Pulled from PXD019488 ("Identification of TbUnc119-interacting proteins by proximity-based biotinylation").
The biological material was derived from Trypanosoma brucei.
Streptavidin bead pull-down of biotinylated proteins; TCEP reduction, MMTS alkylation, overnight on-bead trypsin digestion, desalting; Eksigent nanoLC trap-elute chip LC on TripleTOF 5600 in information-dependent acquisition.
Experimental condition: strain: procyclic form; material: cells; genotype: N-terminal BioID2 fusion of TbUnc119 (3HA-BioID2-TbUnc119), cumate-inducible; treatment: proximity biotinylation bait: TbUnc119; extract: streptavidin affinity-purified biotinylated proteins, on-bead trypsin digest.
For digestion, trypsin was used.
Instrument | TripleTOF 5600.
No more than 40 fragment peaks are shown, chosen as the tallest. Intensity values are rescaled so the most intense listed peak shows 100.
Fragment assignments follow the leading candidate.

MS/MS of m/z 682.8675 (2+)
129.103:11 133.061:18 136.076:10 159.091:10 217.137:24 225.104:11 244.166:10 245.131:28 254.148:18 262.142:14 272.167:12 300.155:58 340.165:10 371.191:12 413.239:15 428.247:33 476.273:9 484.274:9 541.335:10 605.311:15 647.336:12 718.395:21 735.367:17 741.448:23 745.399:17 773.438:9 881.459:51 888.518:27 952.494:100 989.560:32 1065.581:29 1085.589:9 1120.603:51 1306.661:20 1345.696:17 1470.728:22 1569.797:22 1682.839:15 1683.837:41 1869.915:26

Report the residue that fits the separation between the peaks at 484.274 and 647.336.
A difference of 163.062 is observed; it matches tyrosine (Y), residue mass 163.063.

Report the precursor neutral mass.
Neutral mass = 2 × (m/z − 1.00728) = 1363.720 Da.

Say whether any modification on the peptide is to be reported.
None.

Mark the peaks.
Imm-Y 136.076; y(2) 262.142; b(3) 300.155; b(4) 413.239; y(4) 476.273; b(5) 484.274; y(5) 605.311; b(6) 647.336; y(6) 718.395; y(7) 881.459; y(8) 952.494; y(9) 1065.581; b(10)-H2O 1085.589

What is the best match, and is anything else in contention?
ADLIAYLETLKD
Est. probability: 99%